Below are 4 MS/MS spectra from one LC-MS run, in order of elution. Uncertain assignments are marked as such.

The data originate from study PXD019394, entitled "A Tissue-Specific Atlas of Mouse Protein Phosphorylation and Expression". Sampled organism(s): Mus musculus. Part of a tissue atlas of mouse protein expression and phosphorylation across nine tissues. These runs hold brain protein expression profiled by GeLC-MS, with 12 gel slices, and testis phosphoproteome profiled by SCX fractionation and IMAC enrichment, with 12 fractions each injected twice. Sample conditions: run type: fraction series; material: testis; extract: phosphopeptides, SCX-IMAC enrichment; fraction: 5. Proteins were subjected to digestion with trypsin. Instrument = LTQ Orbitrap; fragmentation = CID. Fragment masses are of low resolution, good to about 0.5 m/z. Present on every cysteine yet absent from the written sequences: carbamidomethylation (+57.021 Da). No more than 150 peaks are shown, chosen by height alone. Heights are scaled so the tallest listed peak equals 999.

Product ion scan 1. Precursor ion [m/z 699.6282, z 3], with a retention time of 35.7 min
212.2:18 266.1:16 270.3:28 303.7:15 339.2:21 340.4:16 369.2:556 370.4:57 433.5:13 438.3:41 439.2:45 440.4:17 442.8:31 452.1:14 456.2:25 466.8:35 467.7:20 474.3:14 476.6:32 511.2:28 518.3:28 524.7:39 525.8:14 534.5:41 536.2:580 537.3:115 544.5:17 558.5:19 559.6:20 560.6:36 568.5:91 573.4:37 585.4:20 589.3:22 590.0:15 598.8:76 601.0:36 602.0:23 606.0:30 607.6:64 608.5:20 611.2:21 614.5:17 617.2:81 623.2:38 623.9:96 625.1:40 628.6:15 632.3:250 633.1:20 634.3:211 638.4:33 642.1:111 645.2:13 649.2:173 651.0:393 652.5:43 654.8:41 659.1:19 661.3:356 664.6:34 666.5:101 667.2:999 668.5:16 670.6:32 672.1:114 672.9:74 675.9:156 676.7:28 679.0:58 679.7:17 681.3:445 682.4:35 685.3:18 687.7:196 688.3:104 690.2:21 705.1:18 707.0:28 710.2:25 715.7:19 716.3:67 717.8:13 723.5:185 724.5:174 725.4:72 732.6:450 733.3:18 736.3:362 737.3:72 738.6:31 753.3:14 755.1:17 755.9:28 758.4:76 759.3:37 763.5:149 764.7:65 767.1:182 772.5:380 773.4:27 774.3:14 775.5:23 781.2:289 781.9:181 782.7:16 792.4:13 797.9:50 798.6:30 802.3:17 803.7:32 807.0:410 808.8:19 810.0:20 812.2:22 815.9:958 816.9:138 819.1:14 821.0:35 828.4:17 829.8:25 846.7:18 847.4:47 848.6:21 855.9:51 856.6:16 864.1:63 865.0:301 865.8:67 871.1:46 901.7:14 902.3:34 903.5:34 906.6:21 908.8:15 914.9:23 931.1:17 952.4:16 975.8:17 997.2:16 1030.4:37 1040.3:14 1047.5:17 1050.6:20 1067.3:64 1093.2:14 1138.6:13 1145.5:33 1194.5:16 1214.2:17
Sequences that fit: {"RLS[Phospho]QSSYQDSESLS[Phospho]PPR": "35%", "RLSQS[Phospho]SYQDSESLS[Phospho]PPR": "30%", "RLSQSS[Phospho]YQDSESLS[Phospho]PPR": "30%"}
The doubt is over which residue is modified.
Protein match: Lamina-associated polypeptide 2, isoforms alpha/zeta (Tmpo, Q61033)
Observed mass: 2095.863 Da
Fragment annotation, assuming the first:
- b_2, 270.3
- b_3-H3PO4, 339.2
- y_3, 369.2
- y_3 isotope, 370.4
- y_4-H3PO4, 438.3
- b_8-H3PO4^2+, 466.8
- y_4, 536.2
- y_4 isotope, 537.3
- b_10^2+, 617.2
- b_11-H3PO4^2+ or y_5-NH3, 632.3
- b_5-H2O, 634.3
- y_6-H3PO4, 638.4
- y_5, 649.2
- precursor-H3PO4^3+, 667.2
- b_12-H3PO4^2+, 675.9
- b_11^2+, 681.3
- y_12^2+, 723.5
- b_13-H3PO4^2+, 732.6
- y_6, 736.3
- y_6 isotope, 737.3
- b_13-H2O^2+, 772.5
- b_13^2+, 781.2
- b_14-H3PO4^2+, 815.9
- b_14^2+, 865.0
- b_7, 902.3
- b_8, 1030.4
- y_9, 1067.3
- b_9, 1145.5

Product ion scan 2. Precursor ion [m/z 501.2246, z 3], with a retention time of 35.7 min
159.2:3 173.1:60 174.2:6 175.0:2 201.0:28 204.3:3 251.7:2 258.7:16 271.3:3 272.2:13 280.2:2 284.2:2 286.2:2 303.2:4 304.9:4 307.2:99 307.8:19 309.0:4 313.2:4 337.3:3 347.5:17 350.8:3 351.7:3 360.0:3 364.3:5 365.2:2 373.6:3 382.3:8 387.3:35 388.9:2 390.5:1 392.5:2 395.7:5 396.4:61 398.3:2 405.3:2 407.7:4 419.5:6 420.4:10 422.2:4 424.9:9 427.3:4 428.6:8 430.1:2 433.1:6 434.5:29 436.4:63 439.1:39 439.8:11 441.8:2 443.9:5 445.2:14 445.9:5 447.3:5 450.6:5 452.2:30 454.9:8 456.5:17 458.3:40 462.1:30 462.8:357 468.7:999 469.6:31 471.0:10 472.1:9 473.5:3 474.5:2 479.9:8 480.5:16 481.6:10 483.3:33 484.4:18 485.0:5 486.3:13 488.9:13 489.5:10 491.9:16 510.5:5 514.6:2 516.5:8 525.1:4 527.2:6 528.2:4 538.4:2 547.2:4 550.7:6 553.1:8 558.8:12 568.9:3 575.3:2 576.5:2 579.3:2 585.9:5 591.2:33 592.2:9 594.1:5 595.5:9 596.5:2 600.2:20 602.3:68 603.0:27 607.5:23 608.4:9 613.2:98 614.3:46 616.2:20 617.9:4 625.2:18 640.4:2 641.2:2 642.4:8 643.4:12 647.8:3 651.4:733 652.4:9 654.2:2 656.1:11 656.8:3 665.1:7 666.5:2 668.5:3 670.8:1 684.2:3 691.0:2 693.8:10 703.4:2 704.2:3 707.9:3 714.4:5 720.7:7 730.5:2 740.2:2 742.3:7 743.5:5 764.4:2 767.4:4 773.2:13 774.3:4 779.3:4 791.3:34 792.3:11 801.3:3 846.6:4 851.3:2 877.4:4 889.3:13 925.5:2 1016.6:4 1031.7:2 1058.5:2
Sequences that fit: {"SLSRT[Phospho]PS[Phospho]PPPFR": "90%", "SLS[Phospho]RTPS[Phospho]PPPFR": "5%"}
The doubt is over which residue is modified.
Calculated mass: 1500.6527 Da
Protein match: Arginine/serine-rich coiled-coil protein 2 (Rsrc2, A2RTL5)
Observed mass: 1500.652 Da
Stretches of unproven order: S1-L2, S3-T5, P6-S7, P8-R12
Fragment annotation, assuming the first:
- a_2, 173.1
- b_2, 201.0
- y_5^2+, 307.2
- b_7-H3PO4^2+, 396.4
- b_7-H2O^2+, 436.4
- y_7^2+, 439.1
- precursor-H3PO4^3+, 468.7
- y_10-H3PO4^2+, 602.3
- y_5, 613.2
- y_5 isotope, 614.3
- y_10^2+, 651.4
- b_7-H3PO4, 791.3
- b_7-H3PO4 isotope, 792.3

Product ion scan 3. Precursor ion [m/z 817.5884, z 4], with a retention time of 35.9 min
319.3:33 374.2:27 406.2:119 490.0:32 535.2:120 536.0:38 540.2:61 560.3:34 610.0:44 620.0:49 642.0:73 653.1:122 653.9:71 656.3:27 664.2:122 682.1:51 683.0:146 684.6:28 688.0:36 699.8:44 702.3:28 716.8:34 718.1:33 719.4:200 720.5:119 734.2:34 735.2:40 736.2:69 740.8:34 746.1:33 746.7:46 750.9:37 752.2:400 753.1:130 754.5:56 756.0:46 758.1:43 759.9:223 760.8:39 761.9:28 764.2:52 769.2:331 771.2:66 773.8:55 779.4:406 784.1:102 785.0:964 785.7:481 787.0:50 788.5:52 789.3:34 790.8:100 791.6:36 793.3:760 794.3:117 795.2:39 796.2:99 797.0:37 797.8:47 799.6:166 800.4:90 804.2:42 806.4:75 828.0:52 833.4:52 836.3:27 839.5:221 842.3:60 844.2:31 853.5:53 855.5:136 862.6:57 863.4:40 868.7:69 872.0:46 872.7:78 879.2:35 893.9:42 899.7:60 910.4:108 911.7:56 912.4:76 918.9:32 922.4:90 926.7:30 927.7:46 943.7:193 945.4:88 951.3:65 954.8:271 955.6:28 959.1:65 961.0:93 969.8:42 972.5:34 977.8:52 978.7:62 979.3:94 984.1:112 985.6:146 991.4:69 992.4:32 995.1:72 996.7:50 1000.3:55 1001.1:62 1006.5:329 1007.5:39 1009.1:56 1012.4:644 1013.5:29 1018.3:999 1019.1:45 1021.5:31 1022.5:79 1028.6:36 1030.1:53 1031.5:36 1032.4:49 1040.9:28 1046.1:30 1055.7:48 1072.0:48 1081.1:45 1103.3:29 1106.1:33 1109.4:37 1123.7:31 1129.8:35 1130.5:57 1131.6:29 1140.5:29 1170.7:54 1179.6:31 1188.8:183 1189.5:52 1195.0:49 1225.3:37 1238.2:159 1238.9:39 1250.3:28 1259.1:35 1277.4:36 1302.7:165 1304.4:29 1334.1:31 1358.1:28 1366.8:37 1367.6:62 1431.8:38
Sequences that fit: {"SQPQVLVEQSQSAS[Phospho]GRDS[Phospho]DTDVEEESSGR": "20%", "SQPQVLVEQS[Phospho]QS[Phospho]ASGRDSDTDVEEESSGR": "15%", "SQPQVLVEQS[Phospho]QSAS[Phospho]GRDSDTDVEEESSGR": "10%", "SQPQVLVEQSQS[Phospho]AS[Phospho]GRDSDTDVEEESSGR": "10%"}
The doubt is over which residue is modified.
Observed mass: 3266.324 Da
Fragment annotation, assuming the first:
- y_4, 406.2
- y_5, 535.2
- y_5 isotope, 536.0
- b_5, 540.2
- y_17^3+, 653.1
- y_6, 664.2
- b_7, 752.2
- b_7 isotope, 753.1
- y_21^3+, 796.2
- y_22^3+, 839.5
- y_17^2+, 979.3
- y_27^3+, 1018.3
- b_19-H3PO4^2+, 1031.5
- b_21^2+ or b_22-H3PO4^2+, 1188.8
- b_22^2+, 1238.2
- b_23^2+, 1302.7

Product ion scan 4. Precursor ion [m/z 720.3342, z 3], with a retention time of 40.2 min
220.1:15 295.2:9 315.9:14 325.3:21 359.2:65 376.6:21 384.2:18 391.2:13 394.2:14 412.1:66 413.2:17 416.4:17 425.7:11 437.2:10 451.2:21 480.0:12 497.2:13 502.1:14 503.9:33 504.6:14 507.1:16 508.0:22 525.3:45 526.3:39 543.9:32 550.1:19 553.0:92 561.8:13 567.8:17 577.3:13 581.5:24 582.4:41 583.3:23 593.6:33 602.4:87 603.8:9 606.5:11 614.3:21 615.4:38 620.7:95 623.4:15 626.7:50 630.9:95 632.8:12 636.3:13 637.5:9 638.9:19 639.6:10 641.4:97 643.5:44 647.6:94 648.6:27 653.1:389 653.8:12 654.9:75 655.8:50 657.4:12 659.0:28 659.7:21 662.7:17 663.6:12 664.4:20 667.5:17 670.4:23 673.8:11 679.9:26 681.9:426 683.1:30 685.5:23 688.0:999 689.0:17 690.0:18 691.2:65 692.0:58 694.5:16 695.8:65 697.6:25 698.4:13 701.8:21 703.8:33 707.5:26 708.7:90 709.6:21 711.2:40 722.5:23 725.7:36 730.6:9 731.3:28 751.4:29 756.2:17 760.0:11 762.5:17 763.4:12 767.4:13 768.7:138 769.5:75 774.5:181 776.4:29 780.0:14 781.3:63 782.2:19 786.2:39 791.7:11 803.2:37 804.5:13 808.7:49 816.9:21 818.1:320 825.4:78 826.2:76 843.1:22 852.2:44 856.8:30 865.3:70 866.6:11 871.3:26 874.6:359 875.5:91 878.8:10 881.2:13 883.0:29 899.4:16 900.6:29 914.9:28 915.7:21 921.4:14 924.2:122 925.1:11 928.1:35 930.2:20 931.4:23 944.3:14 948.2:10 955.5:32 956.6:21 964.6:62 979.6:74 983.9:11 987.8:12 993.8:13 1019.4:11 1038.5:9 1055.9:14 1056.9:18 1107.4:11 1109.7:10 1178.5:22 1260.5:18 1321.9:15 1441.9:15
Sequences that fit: {"SPQVLSSSLGVRS[Phospho]PTGS[Phospho]PSR": "95%"}
Calculated mass: 2157.9821 Da
Protein match: B-cell CLL/lymphoma 9-like protein (Bcl9l, Q67FY2)
Observed mass: 2157.981 Da
Stretches of unproven order: S1-Q3, S7-L9, V11-S13, P14-S17, P18-R20
Fragment annotation:
- y_3, 359.2
- b_4, 412.1
- b_4 isotope, 413.2
- y_9-H3PO4^2+, 503.9
- b_5, 525.3
- y_9^2+ or y_10-H3PO4^2+, 553.0
- y_10^2+, 602.4
- y_11^2+, 630.9
- y_18-H2O^3+, 653.1
- y_13-H3PO4^2+, 681.9
- precursor-H3PO4^3+, 688.0
- b_16-H3PO4^2+, 768.7
- y_14^2+, 774.5
- y_7, 781.3
- y_7 isotope, 782.2
- y_15^2+, 818.1
- y_16-H3PO4^2+, 825.4
- b_17-H3PO4^2+, 852.2
- y_16^2+, 874.6
- b_18-H3PO4^2+, 900.6
- y_17^2+, 924.2